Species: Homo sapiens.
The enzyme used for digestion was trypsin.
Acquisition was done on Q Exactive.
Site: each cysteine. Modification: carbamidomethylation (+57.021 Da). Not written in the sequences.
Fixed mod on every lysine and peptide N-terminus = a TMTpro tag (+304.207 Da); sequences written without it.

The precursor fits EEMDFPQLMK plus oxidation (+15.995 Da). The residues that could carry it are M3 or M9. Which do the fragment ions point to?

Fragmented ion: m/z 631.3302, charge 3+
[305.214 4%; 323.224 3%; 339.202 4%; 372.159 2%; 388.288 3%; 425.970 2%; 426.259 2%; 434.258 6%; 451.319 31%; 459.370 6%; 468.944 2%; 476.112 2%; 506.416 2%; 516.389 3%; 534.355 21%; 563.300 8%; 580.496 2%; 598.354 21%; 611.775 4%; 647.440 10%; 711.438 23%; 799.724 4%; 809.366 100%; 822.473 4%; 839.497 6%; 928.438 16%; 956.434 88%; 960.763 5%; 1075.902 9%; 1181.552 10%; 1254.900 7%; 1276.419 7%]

The residue carrying it is M9: EEMDFPQLM[+15.9949]K. Localization to M9 is in line with y3 at 711.438, b4 at 809.366 and b5 at 956.434; localization to M3 is not.

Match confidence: 0.99
Labelled peaks: 809.366 is b4; 956.434 is b5; 451.319 is y1; 711.438 is y3; 598.354 is y2; 534.355 is y2-64; 928.438 is a5; 1181.552 is b7; 647.440 is y3-64; 563.300 is b2; 839.497 is y4; 434.258 is b1; 339.202 is int(PQL); 305.214 is intact tag; 822.473 is y4-17